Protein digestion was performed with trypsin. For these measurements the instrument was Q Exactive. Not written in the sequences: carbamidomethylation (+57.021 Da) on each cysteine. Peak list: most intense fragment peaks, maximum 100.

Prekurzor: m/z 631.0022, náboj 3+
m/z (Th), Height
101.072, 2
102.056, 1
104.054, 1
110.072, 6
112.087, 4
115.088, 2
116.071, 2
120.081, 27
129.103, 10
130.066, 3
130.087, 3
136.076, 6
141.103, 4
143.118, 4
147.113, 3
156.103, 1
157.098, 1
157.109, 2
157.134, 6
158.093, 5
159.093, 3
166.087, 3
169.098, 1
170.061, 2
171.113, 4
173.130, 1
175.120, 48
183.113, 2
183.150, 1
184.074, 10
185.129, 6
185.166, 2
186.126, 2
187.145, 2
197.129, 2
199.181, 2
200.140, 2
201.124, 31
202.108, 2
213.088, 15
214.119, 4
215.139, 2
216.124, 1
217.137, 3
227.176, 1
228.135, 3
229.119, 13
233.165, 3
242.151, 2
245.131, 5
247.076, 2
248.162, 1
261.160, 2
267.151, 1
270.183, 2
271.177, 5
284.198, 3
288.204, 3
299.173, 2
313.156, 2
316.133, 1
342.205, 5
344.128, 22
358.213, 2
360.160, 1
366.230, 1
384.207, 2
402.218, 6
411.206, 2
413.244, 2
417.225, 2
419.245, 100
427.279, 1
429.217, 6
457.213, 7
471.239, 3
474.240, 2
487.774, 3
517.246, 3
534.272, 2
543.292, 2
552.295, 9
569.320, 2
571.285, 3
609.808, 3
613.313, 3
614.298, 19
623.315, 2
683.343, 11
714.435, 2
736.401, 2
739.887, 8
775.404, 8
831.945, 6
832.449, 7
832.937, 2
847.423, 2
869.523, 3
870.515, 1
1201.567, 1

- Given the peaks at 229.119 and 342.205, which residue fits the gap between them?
  Between the peaks lies a gap of 113.086, matching leucine or isoleucine (L/I), for which the residue mass is 113.084.

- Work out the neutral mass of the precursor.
  Result 1889.985 Da; calc: (m/z − 1.00728) × 3.

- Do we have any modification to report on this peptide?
  No, nothing to report.

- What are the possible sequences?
  DILALFDENESTVLRR
Assignment confidence: 99%

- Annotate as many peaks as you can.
  102.056 immonium E
112.087 immonium R-NH3
120.081 immonium F
157.109 y1-H2O
158.093 y1-NH3
175.120 y1
201.124 a2
229.119 b2
342.205 b3
366.230 y6++
413.244 b4
427.279 y3-NH3
487.774 y8++
543.292 y9-H2O++
552.295 y9++
609.808 y10++
683.343 y11++
714.435 y6-NH3
739.887 y12++
775.404 y13++
831.945 y14++
832.449 y14++ 13C